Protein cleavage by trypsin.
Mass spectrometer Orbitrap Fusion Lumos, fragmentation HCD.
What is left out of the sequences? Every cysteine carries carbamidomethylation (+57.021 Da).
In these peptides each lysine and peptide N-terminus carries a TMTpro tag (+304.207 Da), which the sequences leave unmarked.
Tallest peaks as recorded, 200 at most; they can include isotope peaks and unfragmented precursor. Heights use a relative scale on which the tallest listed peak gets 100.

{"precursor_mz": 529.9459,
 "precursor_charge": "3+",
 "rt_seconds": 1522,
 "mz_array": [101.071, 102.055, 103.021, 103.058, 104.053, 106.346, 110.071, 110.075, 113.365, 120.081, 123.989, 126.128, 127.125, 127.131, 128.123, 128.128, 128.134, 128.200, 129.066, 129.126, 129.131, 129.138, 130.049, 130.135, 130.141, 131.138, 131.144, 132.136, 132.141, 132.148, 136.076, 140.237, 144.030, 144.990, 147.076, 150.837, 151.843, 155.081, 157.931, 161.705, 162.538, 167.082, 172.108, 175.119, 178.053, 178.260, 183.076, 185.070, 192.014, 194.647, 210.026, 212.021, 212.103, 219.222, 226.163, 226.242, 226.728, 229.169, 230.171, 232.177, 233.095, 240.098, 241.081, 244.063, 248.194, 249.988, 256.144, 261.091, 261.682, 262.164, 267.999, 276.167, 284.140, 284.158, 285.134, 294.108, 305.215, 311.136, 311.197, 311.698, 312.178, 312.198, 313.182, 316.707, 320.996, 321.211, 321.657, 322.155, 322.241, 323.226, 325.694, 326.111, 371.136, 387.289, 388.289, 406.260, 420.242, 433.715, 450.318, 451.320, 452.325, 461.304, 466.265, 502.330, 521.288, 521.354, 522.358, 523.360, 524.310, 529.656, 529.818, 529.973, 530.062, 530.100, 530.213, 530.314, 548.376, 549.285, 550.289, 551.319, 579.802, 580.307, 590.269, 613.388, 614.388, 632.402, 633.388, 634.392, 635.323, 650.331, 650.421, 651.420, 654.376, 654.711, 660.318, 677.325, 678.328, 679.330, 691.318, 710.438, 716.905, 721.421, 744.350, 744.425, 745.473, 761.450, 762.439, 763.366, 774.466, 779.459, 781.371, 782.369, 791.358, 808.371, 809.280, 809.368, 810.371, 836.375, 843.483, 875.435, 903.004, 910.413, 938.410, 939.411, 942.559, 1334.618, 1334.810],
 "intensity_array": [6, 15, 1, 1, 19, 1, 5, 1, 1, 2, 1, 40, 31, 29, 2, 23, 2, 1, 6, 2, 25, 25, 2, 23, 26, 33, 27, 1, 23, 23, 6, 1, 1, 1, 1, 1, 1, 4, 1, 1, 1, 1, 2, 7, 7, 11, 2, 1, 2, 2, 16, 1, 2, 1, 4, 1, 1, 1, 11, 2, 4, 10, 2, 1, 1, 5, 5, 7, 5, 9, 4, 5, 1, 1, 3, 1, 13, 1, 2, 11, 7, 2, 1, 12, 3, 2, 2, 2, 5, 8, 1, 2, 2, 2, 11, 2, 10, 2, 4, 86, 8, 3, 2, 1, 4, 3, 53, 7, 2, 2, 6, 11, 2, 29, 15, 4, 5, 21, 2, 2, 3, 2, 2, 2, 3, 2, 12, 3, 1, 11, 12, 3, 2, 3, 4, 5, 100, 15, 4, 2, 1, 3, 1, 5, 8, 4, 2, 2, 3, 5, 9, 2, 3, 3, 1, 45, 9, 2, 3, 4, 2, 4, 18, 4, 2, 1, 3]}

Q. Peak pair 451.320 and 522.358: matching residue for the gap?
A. Between the peaks lies a gap of 71.038, matching alanine (A), for which the residue mass is 71.037.

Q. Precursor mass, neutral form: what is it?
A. 1586.816 Da, i.e. (m/z − 1.00728) × 3.

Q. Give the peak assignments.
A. 451.320 y1; 226.163 y1^2+; 522.358 y2; 261.682 y2^2+; 650.421 y3; 779.459 y4; 420.242 b1; 549.285 b2; 678.328 b3; 809.368 b4; 938.410 b5; 632.402 y3-H2O; 633.388 y3-NH3; 761.450 y4-H2O; 762.439 y4-NH3; 660.318 b3-H2O; 791.358 b4-H2O; 521.288 a2; 650.331 a3; 781.371 a4; 910.413 a5; 233.095 internal-EM-CO; 261.091 internal-EM; 101.071 Q immonium; 102.055 E immonium; 104.053 M immonium; 305.215 cleaved tag; 126.128 reporter ion; 127.125 reporter ion; 127.131 reporter ion; 128.123 reporter ion; 128.128 reporter ion; 128.134 reporter ion; 129.126 reporter ion; 129.131 reporter ion; 129.138 reporter ion; 130.135 reporter ion; 130.141 reporter ion; 131.138 reporter ion; 131.144 reporter ion; 132.136 reporter ion; 132.141 reporter ion; 132.148 reporter ion; 103.058 E immonium 13C; 452.325 y1 13C; 523.360 y2 13C; 550.289 b2 13C; 634.392 y3-NH3 13C; 651.420 y3 13C; 679.330 b3 13C; 782.369 a4 13C; 810.371 b4 13C; 939.411 b5 13C

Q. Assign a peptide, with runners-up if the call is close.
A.
1. DEEMEQAK (near certain, 99%)

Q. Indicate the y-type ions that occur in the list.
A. y1, y2, y3 and y4.

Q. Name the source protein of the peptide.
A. Myosin-6 (Myh6, Q02566), residues 1582 to 1589; number of other genes with the same peptide: 1.

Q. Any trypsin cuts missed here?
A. No missed cleavages.

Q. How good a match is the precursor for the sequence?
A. Theory gives m/z 529.9442; the error is then +3.2 ppm.